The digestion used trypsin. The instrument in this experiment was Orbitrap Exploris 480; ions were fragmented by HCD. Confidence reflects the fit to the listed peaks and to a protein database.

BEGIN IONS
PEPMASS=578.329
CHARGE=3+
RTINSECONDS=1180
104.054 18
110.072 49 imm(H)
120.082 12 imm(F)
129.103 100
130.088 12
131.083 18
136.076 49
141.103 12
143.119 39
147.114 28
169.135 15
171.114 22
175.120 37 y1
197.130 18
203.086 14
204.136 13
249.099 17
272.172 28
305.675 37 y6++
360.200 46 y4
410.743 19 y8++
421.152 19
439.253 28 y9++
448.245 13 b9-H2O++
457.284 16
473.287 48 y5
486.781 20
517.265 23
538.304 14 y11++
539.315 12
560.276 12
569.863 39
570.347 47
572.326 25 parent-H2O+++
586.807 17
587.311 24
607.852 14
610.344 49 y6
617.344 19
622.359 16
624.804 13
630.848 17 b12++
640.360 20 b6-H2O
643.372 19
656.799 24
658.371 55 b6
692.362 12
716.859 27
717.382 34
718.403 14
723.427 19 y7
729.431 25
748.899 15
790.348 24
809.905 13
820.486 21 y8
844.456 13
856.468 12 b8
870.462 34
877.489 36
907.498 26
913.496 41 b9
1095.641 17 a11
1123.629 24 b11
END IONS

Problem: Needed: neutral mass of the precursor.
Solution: From (m/z − 1.00728) × 3 we get 1731.965 Da.

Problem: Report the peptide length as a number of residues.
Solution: Number of residues: 17.

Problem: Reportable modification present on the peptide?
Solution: No modifications to list.

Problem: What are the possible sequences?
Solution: VRFAPSPTGPLHIGGAR
Estimated probability: 98%

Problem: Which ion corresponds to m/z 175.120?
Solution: m/z 175.120 represents y1, namely the last residue (R), charge 1+.

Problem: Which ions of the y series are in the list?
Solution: y1, y4, y5, y6, y7, y8, y9 and y11.

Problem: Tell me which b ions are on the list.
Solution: b6, b8, b9, b11 and b12.